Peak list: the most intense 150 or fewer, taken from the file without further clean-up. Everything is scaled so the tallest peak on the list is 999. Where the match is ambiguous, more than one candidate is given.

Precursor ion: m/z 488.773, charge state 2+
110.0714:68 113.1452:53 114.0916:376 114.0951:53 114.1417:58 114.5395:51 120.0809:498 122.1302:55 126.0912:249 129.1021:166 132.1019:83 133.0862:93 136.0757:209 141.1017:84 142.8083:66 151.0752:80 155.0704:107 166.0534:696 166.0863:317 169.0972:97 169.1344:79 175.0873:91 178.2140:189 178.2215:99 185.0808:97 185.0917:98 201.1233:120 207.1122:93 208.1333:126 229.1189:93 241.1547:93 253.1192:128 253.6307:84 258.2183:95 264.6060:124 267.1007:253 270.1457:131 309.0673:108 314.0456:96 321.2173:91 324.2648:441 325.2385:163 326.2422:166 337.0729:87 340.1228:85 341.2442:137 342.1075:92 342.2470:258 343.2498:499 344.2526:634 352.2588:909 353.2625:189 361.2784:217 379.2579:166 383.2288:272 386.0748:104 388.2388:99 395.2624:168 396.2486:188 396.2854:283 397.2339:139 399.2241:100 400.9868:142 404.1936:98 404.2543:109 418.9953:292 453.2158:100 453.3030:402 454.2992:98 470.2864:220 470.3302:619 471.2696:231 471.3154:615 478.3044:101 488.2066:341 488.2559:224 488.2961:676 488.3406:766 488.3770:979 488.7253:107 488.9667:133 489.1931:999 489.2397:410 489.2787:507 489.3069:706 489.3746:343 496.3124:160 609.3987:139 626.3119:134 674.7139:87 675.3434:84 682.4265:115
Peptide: TPAIIITTM(ox) (confidence 0.90)
PTMs: oxidation on M9 | Chemical formula: C43H77N9O14S | Calculated mass: 975.5311 Da | Intensity explained: 8% | Backbone bonds with an ion: 6 of 8 | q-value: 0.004 | Source protein: Mechanosensitive cation channel TMEM63B (TMEM63B, Q5T3F8) | Residues: 450-458 | Protein's organism: Homo sapiens | Precursor neutral mass: 975.531 Da
Fragment annotation:
166.05 y1
267.10 y2
270.15 b3
383.23 b4
478.30 b5-18
496.31 b5
609.40 b6

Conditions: Origin (species): Homo sapiens. Recorded for this sample: extract: HLA-I bound peptides (immunoprecipitation). The samples were not digested with a protease. Instrument and fragmentation method: Orbitrap Fusion Lumos, HCD.